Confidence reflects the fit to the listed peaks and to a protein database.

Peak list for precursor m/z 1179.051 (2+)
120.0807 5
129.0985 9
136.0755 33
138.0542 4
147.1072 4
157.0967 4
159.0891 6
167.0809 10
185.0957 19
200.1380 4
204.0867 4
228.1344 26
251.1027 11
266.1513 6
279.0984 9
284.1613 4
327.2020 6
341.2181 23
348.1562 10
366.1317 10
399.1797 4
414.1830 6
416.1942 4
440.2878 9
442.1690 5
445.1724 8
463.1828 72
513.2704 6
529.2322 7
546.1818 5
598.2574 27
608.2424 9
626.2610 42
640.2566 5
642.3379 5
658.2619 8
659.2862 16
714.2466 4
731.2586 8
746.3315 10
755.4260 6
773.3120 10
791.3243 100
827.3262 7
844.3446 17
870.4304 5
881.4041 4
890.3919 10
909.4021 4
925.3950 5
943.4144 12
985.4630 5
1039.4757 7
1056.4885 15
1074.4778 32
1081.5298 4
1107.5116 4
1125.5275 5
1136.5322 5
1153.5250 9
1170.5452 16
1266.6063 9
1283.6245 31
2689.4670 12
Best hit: INIVWEDDANLPSVPSYDYF
Assignment confidence: 0.99
Molecular formula: C110H153N23O35; Intensity explained: 59%; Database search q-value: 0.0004; Residues the ladder does not order: I1-N2, W5-D7, A9-N10, P12-S13, P15-F20
Identified fragments:
mz,ion
791.3243,y6
463.1828,internal PSYD
136.0755,immonium Y
1074.4778,y9
1283.6245,b11
228.1344,b2
341.2181,b3
1170.5452,b10
251.1027,internal SY
348.1562,internal PSY
366.1317,internal SYD
890.3919,y7
773.3120,y6-H2O
440.2878,b4
1153.5250,b10-NH3
279.0984,internal YD
1266.6063,b11-NH3
1039.4757,b9-NH3
159.0891,immonium W
327.2020,internal NIV
266.1513,internal PSV-H2O
546.1818,internal WEDD
120.0807,immonium F
985.4630,b8
870.4304,b7
200.1380,a2
284.1613,internal PSV

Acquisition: The digestion used trypsin.